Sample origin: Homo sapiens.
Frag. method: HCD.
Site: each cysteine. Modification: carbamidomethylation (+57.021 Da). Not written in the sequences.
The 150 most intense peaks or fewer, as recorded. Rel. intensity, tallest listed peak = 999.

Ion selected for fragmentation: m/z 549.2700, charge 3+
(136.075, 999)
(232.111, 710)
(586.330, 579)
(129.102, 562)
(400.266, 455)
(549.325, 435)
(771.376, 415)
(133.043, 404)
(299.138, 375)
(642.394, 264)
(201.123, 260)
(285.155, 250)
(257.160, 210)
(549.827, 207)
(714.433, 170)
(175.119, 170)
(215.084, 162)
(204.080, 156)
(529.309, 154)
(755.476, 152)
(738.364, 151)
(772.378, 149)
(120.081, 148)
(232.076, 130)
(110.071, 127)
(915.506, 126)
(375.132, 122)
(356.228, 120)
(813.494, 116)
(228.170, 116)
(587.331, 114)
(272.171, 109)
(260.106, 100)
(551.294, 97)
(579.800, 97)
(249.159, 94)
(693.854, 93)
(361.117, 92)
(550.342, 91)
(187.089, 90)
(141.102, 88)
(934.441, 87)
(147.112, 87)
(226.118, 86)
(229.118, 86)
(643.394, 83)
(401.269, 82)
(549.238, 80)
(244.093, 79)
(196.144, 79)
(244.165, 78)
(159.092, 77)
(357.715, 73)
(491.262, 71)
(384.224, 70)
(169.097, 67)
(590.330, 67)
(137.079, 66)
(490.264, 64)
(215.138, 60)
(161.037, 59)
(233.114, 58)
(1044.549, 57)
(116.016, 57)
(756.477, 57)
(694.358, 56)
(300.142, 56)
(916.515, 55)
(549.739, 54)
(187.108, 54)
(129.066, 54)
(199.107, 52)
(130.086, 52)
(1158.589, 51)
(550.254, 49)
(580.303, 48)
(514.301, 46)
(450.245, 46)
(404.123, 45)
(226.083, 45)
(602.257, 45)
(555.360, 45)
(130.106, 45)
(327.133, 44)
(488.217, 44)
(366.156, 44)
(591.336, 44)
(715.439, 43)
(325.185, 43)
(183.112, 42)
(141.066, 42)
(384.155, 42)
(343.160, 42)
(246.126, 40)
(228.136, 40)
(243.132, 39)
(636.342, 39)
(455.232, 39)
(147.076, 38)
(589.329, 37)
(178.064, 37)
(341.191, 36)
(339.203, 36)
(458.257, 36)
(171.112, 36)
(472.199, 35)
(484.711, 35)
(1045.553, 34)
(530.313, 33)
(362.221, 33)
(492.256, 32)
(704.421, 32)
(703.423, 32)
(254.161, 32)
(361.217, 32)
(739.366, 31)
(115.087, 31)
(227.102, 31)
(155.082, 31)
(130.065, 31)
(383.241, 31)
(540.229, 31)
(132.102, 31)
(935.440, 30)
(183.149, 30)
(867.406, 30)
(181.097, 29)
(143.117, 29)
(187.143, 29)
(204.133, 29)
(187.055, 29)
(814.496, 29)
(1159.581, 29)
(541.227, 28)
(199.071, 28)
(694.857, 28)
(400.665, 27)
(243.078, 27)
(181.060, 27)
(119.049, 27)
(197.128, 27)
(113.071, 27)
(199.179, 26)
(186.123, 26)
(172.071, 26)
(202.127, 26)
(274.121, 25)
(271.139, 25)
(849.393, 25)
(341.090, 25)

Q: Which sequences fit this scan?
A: CVDINECLLEPRK (confidence 90%)

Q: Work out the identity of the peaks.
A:
y(1)-H2O: 129.102
y(1)-NH3: 130.086
y(1)-H2O isotope: 130.106
a(1): 133.043
y(1): 147.112
a(2): 232.111
a(2) isotope: 233.114
b(2): 260.106
int(DIN): 343.160
b(3): 375.132
y(3)-NH3: 383.241
y(3): 400.266
y(3) isotope: 401.269
int(NEC): 404.123
y(7) 2+: 458.257
b(4): 488.217
y(4): 529.309
y(4) isotope: 530.313
y(9) 2+: 579.800
y(9) 2+ isotope: 580.303
b(5): 602.257
y(10) 2+: 636.342
y(5): 642.394
y(5) isotope: 643.394
y(11) 2+: 693.854
y(11) 2+ isotope: 694.358
y(11) 2+ 2nd isotope: 694.857
y(6): 755.476
y(6) isotope: 756.477
y(7): 915.506
y(7) isotope: 916.515
y(8): 1044.549
y(8) isotope: 1045.553
y(9): 1158.589

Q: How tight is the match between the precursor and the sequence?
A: Since the calculated m/z is 549.2727, the error works out to -5.0 ppm.